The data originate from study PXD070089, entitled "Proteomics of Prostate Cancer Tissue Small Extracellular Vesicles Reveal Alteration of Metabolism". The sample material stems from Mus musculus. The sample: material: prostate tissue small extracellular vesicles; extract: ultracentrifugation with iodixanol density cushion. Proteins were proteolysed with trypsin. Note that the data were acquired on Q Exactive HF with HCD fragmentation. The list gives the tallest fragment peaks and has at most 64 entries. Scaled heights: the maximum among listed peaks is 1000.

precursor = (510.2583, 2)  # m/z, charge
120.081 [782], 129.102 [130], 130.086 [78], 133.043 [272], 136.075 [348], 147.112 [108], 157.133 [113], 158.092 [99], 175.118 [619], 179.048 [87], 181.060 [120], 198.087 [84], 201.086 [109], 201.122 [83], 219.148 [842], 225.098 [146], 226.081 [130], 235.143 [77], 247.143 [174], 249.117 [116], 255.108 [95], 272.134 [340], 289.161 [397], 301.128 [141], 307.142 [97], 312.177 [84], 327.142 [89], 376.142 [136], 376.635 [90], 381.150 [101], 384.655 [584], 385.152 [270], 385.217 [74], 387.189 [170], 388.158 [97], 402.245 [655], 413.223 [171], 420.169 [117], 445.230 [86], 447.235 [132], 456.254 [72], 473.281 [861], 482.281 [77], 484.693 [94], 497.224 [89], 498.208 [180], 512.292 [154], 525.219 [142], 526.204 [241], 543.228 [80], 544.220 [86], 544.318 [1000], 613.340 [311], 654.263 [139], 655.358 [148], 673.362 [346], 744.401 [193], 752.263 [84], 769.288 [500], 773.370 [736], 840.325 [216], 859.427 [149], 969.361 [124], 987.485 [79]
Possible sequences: {"FVC(+57.02)TVTHR": "99%"}
Modified residues: carbamidomethylation on C3 | Calculated mass: 1018.5018 Da | Error: +0.2 ppm | Cleavages seen: 6 of 7 | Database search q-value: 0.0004 | Protein: Immunoglobulin heavy constant mu (Ighm, P01872) | Taxon: Mus musculus | Neutral mass: 1018.502 Da | Cleavage: one end was not made by the enzyme | Order not fixed by the main ion series: F1-V2
Fragment assignments: 120.08 is imm. F, 133.04 is imm. C(cam), 158.09 is y1-NH3, 175.12 is y1, 219.15 is a2, 247.14 is b2, 312.18 is y2, 387.19 is y6++, 413.22 is y3, 512.29 is y4, 613.34 is y5, 773.37 is y6